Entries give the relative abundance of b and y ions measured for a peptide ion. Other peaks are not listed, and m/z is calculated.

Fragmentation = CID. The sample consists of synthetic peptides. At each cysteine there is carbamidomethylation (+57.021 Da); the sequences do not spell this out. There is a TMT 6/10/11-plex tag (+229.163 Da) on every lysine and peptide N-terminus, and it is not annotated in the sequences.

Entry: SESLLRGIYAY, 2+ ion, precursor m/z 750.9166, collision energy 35
pk 253.118 40 (y2)
pk 317.202 70 (b1)
pk 416.182 20 (y3)
pk 428.240 20 (y7(2+))
pk 446.245 170 (b2)
pk 458.277 240 (b6(2+))
pk 486.787 100 (b7(2+))
pk 529.266 190 (y4)
pk 533.277 100 (b3)
pk 543.329 190 (b8(2+))
pk 586.287 30 (y5)
pk 624.861 470 (b9(2+))
pk 646.361 490 (b4)
pk 660.380 1000 (b10(2+))
pk 742.388 190 (y6)
pk 759.445 150 (b5)
pk 855.472 80 (y7)
pk 915.546 60 (b6)
pk 968.556 70 (y8)
pk 972.568 20 (b7)
pk 1055.588 290 (y9)
pk 1085.652 90 (b8)
pk 1184.631 100 (y10)
pk 1248.715 40 (b9)
pk 1319.752 20 (b10)

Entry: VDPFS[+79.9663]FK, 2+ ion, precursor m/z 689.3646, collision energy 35
pk 329.239 110 (b1)
pk 376.276 300 (y1)
pk 444.266 1000 (b2)
pk 467.735 20 (y5(2+))
pk 523.344 410 (y2)
pk 525.249 40 (y6(2+))
pk 541.318 50 (b3)
pk 837.411 300 (y4)
pk 855.385 40 (b5)
pk 934.464 480 (y5)
pk 1002.453 60 (b6)
pk 1049.491 60 (y6)

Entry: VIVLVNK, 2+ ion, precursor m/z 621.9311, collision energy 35
pk 329.239 790 (b1)
pk 376.276 470 (y1)
pk 442.323 800 (b2)
pk 457.815 10 (y6(2+))
pk 490.319 670 (y2)
pk 541.391 860 (b3)
pk 589.387 750 (y3)
pk 654.475 640 (b4)
pk 702.471 890 (y4)
pk 753.544 550 (b5)
pk 801.540 820 (y5)
pk 867.586 250 (b6)
pk 914.624 1000 (y6)

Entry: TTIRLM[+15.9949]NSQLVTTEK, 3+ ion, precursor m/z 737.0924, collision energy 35
pk 376.276 400 (y1)
pk 505.318 400 (y2)
pk 606.366 400 (y3)
pk 645.856 200 (b9(2+))
pk 701.451 600 (b4)
pk 702.398 600 (b10(2+))
pk 707.414 1000 (y4)
pk 751.932 400 (b11(2+))
pk 806.482 400 (y5)
pk 917.501 200 (b14(2+))